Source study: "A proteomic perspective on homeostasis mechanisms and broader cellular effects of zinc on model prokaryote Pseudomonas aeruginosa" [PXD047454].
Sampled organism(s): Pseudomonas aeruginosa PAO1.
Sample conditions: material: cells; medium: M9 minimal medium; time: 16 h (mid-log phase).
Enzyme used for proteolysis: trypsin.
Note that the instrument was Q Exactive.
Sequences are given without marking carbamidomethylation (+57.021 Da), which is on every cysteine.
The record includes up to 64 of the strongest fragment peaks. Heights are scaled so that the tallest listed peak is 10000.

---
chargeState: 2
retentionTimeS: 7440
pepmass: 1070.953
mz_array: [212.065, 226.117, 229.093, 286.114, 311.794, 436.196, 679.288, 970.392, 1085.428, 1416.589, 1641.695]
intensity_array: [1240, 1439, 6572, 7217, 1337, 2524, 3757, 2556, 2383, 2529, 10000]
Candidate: NNGVDPQSMIDQYGADTCR
How sure: very likely
Calculated mass: 2139.8950 Da
Matched intensity: 82%
Bonds covered: 6 of 18
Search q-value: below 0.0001
Protein's organism: Pseudomonas aeruginosa
Measured neutral mass: 2139.891 Da
Residues the ladder does not order: V4-D5, P6-Q7, S8-I10, D11-D16, T17-R19
Assigned peaks: 212.07 (b2-NH3); 226.12 (int(PQ)); 229.09 (b2); 286.11 (b3); 436.20 (y3); 1085.43 (y9); 1416.59 (y12); 1641.70 (y14)